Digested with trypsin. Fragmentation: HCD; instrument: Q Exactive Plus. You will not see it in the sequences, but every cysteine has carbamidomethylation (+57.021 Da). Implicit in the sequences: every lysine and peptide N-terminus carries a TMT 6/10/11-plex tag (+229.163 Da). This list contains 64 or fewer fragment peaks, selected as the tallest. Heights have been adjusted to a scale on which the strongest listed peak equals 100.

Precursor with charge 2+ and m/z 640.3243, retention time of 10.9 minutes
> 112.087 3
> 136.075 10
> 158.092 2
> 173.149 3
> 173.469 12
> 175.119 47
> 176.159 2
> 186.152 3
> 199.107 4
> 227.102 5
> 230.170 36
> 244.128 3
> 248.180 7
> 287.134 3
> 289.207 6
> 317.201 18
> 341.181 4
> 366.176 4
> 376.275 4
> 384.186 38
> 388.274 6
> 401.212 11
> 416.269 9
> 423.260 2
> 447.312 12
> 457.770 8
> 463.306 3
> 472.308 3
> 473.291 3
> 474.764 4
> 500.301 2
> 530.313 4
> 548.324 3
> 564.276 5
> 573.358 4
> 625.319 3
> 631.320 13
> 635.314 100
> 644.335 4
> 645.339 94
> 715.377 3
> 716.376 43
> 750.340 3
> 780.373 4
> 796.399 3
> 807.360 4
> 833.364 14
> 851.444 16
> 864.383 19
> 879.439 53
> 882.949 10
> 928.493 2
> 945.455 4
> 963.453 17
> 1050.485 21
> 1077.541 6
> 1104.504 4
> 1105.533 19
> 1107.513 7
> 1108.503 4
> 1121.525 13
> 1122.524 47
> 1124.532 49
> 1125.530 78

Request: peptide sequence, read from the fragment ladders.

For precursor m/z 640.3243 and charge 2+: neutral mass 1278.634 Da.

y series, read from the C-terminus, starting from water plus a proton (19.018):
y1 175.119: +156.101 = R
y3 401.212: +226.093 = a gap (could be E + P, in either order)
y4 564.276: +163.064 = Y
y5 635.314: +71.038 = A
y6 750.340: +115.026 = D
y7 807.360: +57.020 = G
y8 864.383: +57.023 = G
y9 963.453: +99.070 = V
Intact peptide (MH+) less the final y ion: 316.19 = S with the terminal +229.16

b series, N-terminal end first, starting from the mass of a proton (1.007):
b1 317.201: +316.194 = S with the terminal +229.16
b2 416.269: +99.068 = V
b3 473.291: +57.022 = G
b4 530.313: +57.022 = G
b5 645.339: +115.026 = D
b6 716.376: +71.037 = A
b7 879.439: +163.063 = Y
b9 1105.533: +226.094 = a gap (could be E + P, in either order)
Going from the last b ion to the whole peptide (MH+ minus water): 156.10 = R

Reading, N- to C-terminus: SVGGDAY[gap 226.094]R (unresolved stretches are given as masses).

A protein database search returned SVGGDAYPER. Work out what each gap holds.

226.094 = PE (calculated 226.095)
Whole peptide: calculated 1278.641 Da, measured 1278.634.

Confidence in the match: almost certain, 99%
Matched peaks:
  635.314 y5+
  645.339 b5+
  879.439 b7+
  175.119 y1+
  716.376 b6+
  384.186 y3-NH3+
  230.170 whole tag
  864.383 y8+
  1105.533 b9+
  317.201 b1+
  963.453 y9+
  851.444 a7+
  631.320 precursor-H2O++
  401.212 y3+
  136.075 Imm-Y
  416.269 b2+
  388.274 a2+
  1077.541 a9+
  289.207 a1+
  564.276 y4+
  227.102 int PE
  807.360 y7+
  530.313 b4+
  199.107 int PE-CO
  750.340 y6+
  287.134 y2-NH3+
  473.291 b3+
  112.087 Imm-R-NH3
  158.092 y1-NH3+